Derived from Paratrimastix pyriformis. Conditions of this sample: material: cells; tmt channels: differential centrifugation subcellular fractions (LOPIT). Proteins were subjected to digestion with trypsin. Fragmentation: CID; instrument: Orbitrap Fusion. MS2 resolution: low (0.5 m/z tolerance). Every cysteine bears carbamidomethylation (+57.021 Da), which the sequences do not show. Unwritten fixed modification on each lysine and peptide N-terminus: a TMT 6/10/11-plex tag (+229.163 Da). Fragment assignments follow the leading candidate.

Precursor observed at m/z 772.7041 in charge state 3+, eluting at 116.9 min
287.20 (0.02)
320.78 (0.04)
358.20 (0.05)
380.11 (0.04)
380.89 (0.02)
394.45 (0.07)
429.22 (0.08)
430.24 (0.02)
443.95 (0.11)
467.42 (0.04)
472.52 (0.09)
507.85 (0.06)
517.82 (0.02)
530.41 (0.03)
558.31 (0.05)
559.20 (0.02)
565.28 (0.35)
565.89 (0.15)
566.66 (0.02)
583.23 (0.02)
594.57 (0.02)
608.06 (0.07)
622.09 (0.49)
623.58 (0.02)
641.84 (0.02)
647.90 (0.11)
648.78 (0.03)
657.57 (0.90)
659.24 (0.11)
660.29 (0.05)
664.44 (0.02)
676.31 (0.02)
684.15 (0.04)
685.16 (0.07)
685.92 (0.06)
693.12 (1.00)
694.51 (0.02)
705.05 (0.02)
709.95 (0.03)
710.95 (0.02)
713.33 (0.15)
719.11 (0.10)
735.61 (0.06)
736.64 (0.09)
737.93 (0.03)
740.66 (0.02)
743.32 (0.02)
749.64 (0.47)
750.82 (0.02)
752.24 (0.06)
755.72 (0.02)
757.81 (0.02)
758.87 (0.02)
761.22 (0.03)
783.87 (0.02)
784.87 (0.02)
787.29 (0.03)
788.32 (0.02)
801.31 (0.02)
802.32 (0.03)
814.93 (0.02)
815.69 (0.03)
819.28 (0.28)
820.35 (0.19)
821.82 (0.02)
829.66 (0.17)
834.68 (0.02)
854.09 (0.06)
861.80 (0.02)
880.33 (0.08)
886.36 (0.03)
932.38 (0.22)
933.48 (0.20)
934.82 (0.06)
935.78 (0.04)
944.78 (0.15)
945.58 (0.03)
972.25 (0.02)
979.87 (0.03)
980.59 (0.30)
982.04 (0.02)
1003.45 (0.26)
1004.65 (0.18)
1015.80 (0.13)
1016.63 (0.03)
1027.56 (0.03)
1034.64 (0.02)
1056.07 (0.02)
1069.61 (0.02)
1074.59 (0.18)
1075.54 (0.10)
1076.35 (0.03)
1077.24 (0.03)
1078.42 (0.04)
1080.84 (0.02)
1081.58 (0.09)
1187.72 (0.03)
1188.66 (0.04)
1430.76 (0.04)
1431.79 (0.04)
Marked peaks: 287.20 = y2, 358.20 = y3, 429.22 = y4, 430.24 = y4 iso1, 443.95 = b6^2, 472.52 = b7^2, 507.85 = b8^2, 558.31 = y5, 559.20 = y5 iso1, 565.28 = b9^2 or b3-H2O, 583.23 = b3, 622.09 = b10^2, 657.57 = b11^2, 659.24 = y6, 660.29 = y6 iso1, 693.12 = b12^2, 749.64 = b13^2, 787.29 = b5, 788.32 = b5 iso1, 819.28 = y7, 820.35 = y7 iso1, 829.66 = b14^2, 880.33 = b15^2, 886.36 = b6, 932.38 = y8, 944.78 = b16^2, 979.87 = b17^2, 1003.45 = y9, 1015.80 = b18^2, 1074.59 = y10, 1075.54 = y10 iso1, 1430.76 = y14
Suggested sequence: DTHGFVGADLAALCTEAAMH - very high, 99%
Mods: only the fixed ones | Formula: C96[13C]4H155N26[15N]O32S2 | Intensity explained: 65% | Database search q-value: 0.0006 | Species: Paratrimastix pyriformis | Cleavage: one end was not made by the enzyme | Stretches of unproven order: D1-H3, G4-F5, D9-L10, M19-H20